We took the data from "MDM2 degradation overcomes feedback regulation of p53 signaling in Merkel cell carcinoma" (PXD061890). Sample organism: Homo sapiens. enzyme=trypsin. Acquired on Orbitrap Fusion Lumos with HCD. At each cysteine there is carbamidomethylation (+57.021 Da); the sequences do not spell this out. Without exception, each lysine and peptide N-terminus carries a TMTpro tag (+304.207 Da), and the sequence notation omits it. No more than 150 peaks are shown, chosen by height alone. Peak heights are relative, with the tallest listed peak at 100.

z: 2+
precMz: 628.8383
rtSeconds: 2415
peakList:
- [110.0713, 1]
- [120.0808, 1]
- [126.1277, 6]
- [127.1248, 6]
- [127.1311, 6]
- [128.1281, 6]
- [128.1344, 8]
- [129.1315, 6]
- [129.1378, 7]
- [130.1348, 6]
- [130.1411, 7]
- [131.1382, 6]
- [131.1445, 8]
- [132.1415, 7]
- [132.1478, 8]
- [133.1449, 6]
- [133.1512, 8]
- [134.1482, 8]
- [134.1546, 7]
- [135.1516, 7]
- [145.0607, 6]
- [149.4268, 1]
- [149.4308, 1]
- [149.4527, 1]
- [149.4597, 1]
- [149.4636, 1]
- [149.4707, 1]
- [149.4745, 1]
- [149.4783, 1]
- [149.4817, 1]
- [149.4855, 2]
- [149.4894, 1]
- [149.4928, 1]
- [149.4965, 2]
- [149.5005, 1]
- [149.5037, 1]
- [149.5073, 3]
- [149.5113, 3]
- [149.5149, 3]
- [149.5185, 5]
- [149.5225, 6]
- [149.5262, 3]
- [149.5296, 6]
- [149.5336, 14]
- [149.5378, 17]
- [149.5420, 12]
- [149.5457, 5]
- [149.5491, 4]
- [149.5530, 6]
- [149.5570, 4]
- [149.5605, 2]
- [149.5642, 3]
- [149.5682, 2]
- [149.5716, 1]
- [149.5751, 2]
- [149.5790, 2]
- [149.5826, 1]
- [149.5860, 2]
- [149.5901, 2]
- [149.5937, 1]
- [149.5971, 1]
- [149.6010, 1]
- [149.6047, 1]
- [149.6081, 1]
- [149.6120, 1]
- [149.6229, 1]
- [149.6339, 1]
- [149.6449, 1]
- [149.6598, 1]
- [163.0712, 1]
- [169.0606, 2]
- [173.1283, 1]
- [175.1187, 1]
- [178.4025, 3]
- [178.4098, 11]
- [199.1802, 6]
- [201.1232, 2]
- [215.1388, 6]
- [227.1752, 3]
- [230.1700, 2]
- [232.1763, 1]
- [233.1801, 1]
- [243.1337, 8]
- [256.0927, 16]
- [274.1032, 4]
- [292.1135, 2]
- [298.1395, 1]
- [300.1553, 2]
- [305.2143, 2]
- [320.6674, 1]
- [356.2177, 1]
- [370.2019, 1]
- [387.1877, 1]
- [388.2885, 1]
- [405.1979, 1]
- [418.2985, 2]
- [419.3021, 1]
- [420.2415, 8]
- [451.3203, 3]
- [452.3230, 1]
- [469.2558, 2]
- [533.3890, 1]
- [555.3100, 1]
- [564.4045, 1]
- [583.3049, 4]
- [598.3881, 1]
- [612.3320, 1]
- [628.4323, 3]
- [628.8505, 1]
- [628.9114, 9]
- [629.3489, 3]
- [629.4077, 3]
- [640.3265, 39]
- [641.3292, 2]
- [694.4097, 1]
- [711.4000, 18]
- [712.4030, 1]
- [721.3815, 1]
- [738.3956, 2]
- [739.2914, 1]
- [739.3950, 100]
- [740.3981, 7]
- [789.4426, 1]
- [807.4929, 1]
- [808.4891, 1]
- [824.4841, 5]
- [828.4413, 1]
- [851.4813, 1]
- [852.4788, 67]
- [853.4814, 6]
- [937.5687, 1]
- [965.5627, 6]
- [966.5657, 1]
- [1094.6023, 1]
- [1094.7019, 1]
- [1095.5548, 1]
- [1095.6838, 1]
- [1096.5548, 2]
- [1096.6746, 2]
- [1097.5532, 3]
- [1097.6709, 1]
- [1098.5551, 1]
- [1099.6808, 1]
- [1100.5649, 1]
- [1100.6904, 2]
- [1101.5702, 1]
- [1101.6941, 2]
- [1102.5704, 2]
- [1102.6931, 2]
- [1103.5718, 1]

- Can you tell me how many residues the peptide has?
  Peptide length = 9 residues.

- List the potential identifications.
  DYGVLLEGS
Match confidence: high
Other candidates: none

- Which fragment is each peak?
  739.40 b4, 852.48 b5, 640.33 b3, 711.40 a4, 132.15 tag reporter, 420.24 b1, 243.13 int LE, 134.15 tag reporter, 128.13 tag reporter, 133.15 tag reporter, 131.14 tag reporter, 129.14 tag reporter, 130.14 tag reporter, 740.40 b4 M+1, 132.14 tag reporter, 135.15 tag reporter, 134.15 tag reporter, 965.56 b6, 853.48 b5 M+1, 127.13 tag reporter, 128.13 tag reporter, 129.13 tag reporter, 130.13 tag reporter, 215.14 int LE-CO, 126.13 tag reporter, 199.18 int LL-CO, 145.06 y2-H2O, 133.14 tag reporter, 131.14 tag reporter, 127.12 tag reporter, 824.48 a5, 583.30 b2, 274.10 y3-H2O, 227.18 int LL, 641.33 b3 M+1, 305.21 tag ion, 300.16 int LEG, 292.11 y3, 163.07 y2, 712.40 a4 M+1, 937.57 a6, 1094.60 b7, 387.19 y4-H2O, 555.31 a2, 966.57 b6 M+1, 405.20 y4, 721.38 b4-H2O, 356.22 int LLE, 612.33 a3

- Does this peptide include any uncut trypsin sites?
  It has none.